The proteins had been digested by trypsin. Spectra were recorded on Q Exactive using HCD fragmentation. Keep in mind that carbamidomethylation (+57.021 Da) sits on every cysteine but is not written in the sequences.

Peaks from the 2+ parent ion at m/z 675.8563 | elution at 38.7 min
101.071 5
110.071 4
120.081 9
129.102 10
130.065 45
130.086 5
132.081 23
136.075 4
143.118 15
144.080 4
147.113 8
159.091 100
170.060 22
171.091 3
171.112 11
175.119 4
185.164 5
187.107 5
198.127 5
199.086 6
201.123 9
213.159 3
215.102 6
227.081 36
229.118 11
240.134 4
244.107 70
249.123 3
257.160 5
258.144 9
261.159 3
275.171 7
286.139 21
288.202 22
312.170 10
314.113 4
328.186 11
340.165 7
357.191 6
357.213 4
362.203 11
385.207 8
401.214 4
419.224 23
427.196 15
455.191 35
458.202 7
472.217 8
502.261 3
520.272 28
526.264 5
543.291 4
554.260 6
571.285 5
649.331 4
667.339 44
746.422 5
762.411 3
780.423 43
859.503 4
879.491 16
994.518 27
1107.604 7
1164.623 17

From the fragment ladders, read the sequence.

The precursor ion at m/z 675.8563 carries charge 2+, so its neutral mass is 1349.698 Da.

y series | from C-terminus | start H2O + H+ (19.018):
y1 147.113: +128.095 = K
y2 275.171: +128.058 = Q
y3 362.203: +87.032 = S
y4 419.224: +57.021 = G
y5 520.272: +101.048 = T
y6 667.339: +147.067 = F
y7 780.423: +113.084 = L/I
y8 879.491: +99.068 = V
y9 994.518: +115.027 = D
y10 1107.604: +113.086 = L/I
y11 1164.623: +57.019 = G
Gap from the last y ion to MH+: 186.08 = W

b series, read from the N-terminus, starting from a proton (1.007):
b2 244.107: +243.100 = tentatively D + Q, or E + N, or G + W, order unknown
b3 357.191: +113.084 = L/I
b4 472.217: +115.026 = D
b5 571.285: +99.068 = V

matched_peptide = WGIDVIFTGSQK; calculated_mass = 1349.698 Da. Note that the steps do not separate L from I.

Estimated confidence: 0.99
Ions assigned: y1 = 147.113, y2 = 275.171, y3 = 362.203, y4 = 419.224, y5 = 520.272, y6 = 667.339, y7 = 780.423, y8 = 879.491, y9 = 994.518, y10 = 1107.604, y11 = 1164.623, b2 = 244.107, b3 = 357.191, b4 = 472.217, b5 = 571.285, y1-H2O = 129.102, y1-NH3 = 130.086, y2-H2O = 257.160, y2-NH3 = 258.144, y4-H2O = 401.214, y5-H2O = 502.261, y6-H2O = 649.331, y7-H2O = 762.411, a5 = 543.291, int(GI-CO) = 143.118, int(GI) = 171.112, int(VI-CO) = 185.164, int(DV-CO) = 187.107, int(ID-CO) = 201.123, int(VI) = 213.159, int(DV) = 215.102, int(ID) = 229.118, int(FT) = 249.123, int(IF) = 261.159, int(GID) = 286.139, int(IDV) = 328.186, int(GIDV) = 385.207, imm(Q) = 101.071, imm(F) = 120.081, imm(W) = 159.091